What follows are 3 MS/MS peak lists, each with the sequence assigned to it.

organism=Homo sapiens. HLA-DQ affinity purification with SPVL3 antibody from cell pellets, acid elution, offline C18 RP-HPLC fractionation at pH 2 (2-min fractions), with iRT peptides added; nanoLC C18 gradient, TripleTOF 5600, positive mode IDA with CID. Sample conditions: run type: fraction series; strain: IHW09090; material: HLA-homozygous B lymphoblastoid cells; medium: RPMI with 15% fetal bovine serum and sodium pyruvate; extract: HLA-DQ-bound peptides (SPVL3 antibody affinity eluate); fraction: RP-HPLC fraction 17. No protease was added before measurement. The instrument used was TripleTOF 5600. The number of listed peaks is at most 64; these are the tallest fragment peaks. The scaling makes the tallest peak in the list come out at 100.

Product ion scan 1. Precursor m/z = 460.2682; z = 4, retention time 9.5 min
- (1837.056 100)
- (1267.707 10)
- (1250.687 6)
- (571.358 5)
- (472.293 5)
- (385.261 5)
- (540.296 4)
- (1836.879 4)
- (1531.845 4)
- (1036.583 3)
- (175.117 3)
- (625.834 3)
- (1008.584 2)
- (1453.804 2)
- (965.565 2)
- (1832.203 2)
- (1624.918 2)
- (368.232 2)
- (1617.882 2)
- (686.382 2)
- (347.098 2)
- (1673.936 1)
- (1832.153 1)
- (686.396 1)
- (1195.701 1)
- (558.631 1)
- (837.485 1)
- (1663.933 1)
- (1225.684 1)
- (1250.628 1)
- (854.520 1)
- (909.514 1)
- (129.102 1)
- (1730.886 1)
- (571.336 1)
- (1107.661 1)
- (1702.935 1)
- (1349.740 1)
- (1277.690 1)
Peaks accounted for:
y1	175.117
y3-NH3	368.232
y3	385.261
y4	472.293
y5	571.358
b12-NH3^2	625.834
y6	686.382
b8-NH3	837.485
b8	854.520
b10-NH3	1036.583
b12-NH3	1250.687
b12	1267.707
b13-NH3	1349.740
b14	1453.804
y15	1624.918
b16	1663.933
Candidate: GRAGTVRRQAVDVSPLR - probable, 90%
Mods: none; Intensity explained: 27%; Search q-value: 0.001; Protein's organism: Homo sapiens; Neutral mass: 1837.044 Da

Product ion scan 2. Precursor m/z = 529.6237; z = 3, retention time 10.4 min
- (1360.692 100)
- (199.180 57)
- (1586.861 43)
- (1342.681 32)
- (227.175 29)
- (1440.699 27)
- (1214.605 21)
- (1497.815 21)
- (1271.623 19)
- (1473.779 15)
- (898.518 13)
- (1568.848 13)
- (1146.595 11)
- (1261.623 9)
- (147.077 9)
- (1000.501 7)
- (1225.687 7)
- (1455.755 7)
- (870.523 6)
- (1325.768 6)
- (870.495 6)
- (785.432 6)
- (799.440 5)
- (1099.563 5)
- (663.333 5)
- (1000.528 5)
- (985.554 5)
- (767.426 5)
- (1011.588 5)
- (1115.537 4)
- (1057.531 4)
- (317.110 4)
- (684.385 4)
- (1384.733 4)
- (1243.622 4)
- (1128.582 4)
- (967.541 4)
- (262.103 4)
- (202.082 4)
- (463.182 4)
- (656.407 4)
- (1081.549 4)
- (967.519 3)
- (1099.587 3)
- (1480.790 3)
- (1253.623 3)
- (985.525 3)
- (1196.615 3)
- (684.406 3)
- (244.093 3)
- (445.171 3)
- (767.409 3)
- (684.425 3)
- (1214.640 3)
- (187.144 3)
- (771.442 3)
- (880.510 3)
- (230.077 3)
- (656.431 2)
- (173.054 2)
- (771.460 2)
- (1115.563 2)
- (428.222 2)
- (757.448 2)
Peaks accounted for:
y2	147.077
a2	199.180
internal SN	202.082
b2	227.175
internal ND	230.077
y3-H2O	244.093
y3	262.103
internal SND	317.110
y5-H2O	445.171
y5	463.182
y12-H2O	1128.582
y12	1146.595
y13-H2O	1243.622
y13	1261.623
b13	1325.768
y14-H2O	1342.681
y14	1360.692
y15-H2O	1455.755
y15	1473.779
b15-NH3	1480.790
b15	1497.815
parent	1586.861
Candidate: LIVDGRGKATISNDGA - confident, 99%
Mods: none; Intensity explained: 61%; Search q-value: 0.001; Protein's organism: Homo sapiens; Neutral mass: 1585.849 Da

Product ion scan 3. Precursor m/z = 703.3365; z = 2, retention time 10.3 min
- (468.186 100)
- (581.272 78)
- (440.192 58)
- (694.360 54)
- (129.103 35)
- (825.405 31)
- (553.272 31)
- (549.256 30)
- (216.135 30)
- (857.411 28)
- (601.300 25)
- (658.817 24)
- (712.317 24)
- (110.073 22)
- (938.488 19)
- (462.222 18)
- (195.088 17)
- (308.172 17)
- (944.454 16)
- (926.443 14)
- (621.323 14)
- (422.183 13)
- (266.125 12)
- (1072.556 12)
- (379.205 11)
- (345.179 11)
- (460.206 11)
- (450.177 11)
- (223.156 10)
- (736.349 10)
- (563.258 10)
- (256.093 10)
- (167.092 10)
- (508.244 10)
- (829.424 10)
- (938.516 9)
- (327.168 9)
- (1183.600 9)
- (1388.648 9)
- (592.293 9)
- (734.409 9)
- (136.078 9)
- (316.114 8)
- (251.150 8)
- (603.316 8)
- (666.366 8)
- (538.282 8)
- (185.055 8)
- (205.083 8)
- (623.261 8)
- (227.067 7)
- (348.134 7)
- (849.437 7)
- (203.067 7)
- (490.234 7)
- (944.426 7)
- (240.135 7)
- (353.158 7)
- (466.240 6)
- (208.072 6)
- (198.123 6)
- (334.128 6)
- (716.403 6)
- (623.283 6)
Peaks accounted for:
imm(H)	110.073
imm(Y)	136.078
internal GH-CO	167.092
b2-H2O	185.055
internal GH	195.088
internal SK-H2O	198.123
b2	203.067
y2	205.083
internal SK	216.135
internal HI-CO	223.156
internal HI	251.150
b3-H2O	256.093
internal AGH	266.125
internal GHI	308.172
y3-H2O	316.114
internal SKE-H2O	327.168
y3	334.128
internal SKE	345.179
internal SAGH	353.158
a5	440.192
b5-H2O	450.177
internal SKED	460.206
y4	462.222
b5	468.186
internal YSKE	508.244
y9^2	538.282
y5	549.256
b6-H2O	563.258
b6	581.272
b11-H2O^2	592.293
b11^2	601.300
b12^2	658.817
a7	666.366
b7	694.360
y6	712.317
y7	825.405
a8	829.424
b8	857.411
b9-H2O	926.443
y8	938.488
b9	944.454
b10	1072.556
b11-H2O	1183.600
Candidate: DSAGHILYSKEDA - confident, 99%
Mods: none; Intensity explained: 79%; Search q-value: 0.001; Protein's organism: Homo sapiens; Neutral mass: 1404.658 Da